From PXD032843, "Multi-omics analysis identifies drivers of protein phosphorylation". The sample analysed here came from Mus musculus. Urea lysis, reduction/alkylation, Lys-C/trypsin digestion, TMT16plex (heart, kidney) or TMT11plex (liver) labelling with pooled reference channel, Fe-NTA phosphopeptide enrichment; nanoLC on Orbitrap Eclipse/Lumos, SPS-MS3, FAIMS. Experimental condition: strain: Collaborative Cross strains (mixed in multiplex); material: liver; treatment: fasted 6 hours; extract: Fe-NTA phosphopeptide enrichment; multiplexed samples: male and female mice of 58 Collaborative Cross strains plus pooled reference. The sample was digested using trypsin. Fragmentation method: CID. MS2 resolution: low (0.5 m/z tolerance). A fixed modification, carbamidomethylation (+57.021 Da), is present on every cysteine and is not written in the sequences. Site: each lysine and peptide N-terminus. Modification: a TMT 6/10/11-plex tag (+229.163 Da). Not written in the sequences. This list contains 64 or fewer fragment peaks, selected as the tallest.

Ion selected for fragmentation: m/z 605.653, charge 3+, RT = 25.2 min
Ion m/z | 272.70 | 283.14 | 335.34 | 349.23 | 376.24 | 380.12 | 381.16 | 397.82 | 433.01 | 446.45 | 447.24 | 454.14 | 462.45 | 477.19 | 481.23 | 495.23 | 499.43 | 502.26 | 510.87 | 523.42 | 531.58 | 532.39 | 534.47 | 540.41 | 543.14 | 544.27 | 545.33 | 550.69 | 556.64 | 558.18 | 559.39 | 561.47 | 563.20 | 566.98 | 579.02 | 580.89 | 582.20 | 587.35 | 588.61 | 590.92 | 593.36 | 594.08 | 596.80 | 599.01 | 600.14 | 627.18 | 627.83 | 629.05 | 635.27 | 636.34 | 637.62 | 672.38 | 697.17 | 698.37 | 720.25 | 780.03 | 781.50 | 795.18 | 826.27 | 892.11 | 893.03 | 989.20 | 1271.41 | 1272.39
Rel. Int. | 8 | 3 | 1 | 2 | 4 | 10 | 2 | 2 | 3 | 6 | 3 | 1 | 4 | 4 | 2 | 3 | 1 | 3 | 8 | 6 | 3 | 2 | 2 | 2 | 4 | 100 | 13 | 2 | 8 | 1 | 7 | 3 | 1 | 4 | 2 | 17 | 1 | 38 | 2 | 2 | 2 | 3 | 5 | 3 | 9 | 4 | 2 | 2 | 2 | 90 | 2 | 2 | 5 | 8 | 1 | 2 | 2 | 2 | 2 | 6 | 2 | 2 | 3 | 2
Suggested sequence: T[Phospho]EGTPPPPGQPAK
How sure: 0.65
Alternative assignments: TEGT[Phospho]PPPPGQPAK 0.35
These differ only in where the modification sits.
From protein: HECT domain E3 ubiquitin protein ligase 4 (Hectd4, E9Q2E4) | Location: 2500-2512 | Taxon: Mus musculus | Measured neutral mass: 1813.937 Da
Ion assignments under the best match: 272.70 (y3^2), 376.24 (y1), 462.45 (y7^2), 510.87 (y8^2), 523.42 (b9-H3PO4^2), 544.27 (y3), 545.33 (y3 13C), 559.39 (y9^2), 587.35 (b10-H3PO4^2), 636.34 (b10^2), 672.38 (y4), 697.17 (b5-H3PO4), 698.37 (b4), 1271.41 (b10), 1272.39 (b10 13C)